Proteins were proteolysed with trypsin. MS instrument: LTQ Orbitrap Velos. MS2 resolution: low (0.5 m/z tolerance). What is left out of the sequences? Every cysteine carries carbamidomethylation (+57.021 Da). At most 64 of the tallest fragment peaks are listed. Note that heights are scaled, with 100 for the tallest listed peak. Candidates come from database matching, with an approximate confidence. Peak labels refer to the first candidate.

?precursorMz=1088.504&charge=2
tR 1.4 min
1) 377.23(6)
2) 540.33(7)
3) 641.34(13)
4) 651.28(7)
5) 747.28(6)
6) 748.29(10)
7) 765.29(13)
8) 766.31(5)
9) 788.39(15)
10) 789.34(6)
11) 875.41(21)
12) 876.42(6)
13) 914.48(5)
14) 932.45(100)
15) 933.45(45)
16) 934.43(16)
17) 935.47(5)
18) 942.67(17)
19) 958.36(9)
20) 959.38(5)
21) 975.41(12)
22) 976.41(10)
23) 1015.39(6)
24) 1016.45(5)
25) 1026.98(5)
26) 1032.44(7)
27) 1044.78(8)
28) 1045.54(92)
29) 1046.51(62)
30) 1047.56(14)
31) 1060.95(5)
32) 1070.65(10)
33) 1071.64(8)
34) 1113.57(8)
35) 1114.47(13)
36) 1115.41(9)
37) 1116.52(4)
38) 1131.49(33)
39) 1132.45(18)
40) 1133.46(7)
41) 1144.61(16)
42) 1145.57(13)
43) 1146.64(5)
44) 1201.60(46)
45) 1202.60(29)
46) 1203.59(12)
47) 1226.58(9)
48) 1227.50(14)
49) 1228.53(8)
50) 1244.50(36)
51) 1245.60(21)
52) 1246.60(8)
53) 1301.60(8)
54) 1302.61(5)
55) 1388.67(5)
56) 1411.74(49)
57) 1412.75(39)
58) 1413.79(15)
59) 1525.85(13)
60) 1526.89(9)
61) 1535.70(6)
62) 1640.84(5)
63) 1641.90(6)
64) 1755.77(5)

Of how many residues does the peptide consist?
Number of residues: 19.

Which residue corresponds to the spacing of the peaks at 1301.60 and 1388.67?
Subtraction gives 87.07, which matches the residue mass of serine (S) (87.03).

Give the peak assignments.
377.23 y(3) +TEK | 540.33 y(4) +Y | 641.34 y(5) +T | 788.39 y(6) +F | 875.41 y(7) +S | 932.45 y(8) +G | 1045.54 y(9) +I | 1144.61 y(10) +V | 1201.60 y(11) +G | 1411.74 y(13) +PL | 1525.85 y(14) +N | 1640.84 y(15) +D | 1755.77 y(16) +D | 942.67 y(17)++ +Q | 651.28 b(5) | 765.29 b(6) +N | 975.41 b(8) +PL | 1032.44 b(9) +G | 1131.49 b(10) +V | 1244.50 b(11) +I | 1301.60 b(12) +G | 1388.67 b(13) +S | 1535.70 b(14) +F | 914.48 y(8)-H2O | 747.28 b(6)-H2O | 748.29 b(6)-NH3 | 958.36 b(8)-NH3 | 1015.39 b(9)-NH3 | 1113.57 b(10)-H2O | 1114.47 b(10)-NH3 | 1226.58 b(11)-H2O | 1227.50 b(11)-NH3 | 766.31 b(6) isotope | 789.34 y(6) isotope | 876.42 y(7) isotope | 933.45 y(8) isotope | 959.38 b(8)-NH3 isotope | 1046.51 y(9) isotope | 1115.41 b(10)-NH3 isotope | 1132.45 b(10) isotope | 1145.57 y(10) isotope | 1202.60 y(11) isotope | 1228.53 b(11)-NH3 isotope | 1245.60 b(11) isotope | 1302.61 b(12) isotope | 1412.75 y(13) isotope | 1526.89 y(14) isotope | 1641.90 y(15) isotope

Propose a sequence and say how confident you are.
YEQDDNPLGVIGSFTYTEK 0.99

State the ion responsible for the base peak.
m/z 932.45: y(8), the last 8 residues (GSFTYTEK), charge 1+.